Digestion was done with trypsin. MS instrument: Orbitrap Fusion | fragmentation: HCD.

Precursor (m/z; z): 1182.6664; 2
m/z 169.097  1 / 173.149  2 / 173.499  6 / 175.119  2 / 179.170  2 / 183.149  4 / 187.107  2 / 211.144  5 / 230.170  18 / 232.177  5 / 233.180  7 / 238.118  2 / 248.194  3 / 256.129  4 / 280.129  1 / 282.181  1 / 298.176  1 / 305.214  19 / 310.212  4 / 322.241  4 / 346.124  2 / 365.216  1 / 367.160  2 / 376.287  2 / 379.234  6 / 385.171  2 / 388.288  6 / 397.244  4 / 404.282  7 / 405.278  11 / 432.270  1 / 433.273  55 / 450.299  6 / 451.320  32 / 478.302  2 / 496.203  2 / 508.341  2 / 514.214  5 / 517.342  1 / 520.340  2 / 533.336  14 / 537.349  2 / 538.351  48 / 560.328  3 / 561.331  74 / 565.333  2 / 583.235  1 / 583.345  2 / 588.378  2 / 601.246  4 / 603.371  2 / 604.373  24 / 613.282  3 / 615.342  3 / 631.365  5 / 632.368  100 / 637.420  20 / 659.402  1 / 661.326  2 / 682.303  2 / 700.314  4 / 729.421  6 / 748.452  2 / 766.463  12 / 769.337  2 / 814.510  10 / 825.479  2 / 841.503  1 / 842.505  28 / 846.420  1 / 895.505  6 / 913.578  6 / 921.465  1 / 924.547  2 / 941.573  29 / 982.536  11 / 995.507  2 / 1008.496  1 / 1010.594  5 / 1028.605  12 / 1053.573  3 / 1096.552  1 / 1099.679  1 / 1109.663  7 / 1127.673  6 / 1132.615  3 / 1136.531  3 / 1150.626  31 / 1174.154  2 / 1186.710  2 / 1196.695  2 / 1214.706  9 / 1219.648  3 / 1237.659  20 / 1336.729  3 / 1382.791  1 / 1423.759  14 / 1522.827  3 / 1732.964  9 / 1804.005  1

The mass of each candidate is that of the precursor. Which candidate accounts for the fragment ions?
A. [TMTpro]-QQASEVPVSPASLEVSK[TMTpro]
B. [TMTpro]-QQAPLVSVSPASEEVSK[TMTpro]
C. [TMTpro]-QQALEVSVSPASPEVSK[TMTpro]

B

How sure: 0.99
Peaks accounted for: 451.320: y1 | 538.351: y2 | 637.420: y3 | 766.463: y4 | 895.505: y5 | 982.536: y6 | 1053.573: y7 | 1150.626: y8 | 1237.659: y9 | 1336.729: y10 | 1423.759: y11 | 1522.827: y12 | 1732.964: y14 | 1804.005: y15 | 433.273: b1 | 561.331: b2 | 632.368: b3 | 729.421: b4 | 842.505: b5 | 941.573: b6 | 1028.605: b7 | 1127.673: b8 | 1214.706: b9 | 1382.791: b11 | 520.340: y2-18 | 748.452: y4-18 | 1132.615: y8-18 | 1219.648: y9-18 | 615.342: b3-17 | 825.479: b5-17 | 924.547: b6-17 | 1010.594: b7-18 | 1109.663: b8-18 | 1196.695: b9-18 | 405.278: a1 | 533.336: a2 | 604.373: a3 | 814.510: a5 | 913.578: a6 | 1099.679: a8 | 1186.710: a9 | 1174.154: prec-17^2+ | 169.097: internal AP | 183.149: internal PL-28 | 187.107: internal VS | 211.144: internal PL | 238.118: internal SPA-18 | 256.129: internal SPA | 282.181: internal APL | 310.212: internal PLV | 346.124: internal SEE | 385.171: internal PASE | 397.244: internal PLVS | 514.214: internal PASEE | 583.345: internal PLVSVS | 613.282: internal PASEEV | 305.214: cleaved tag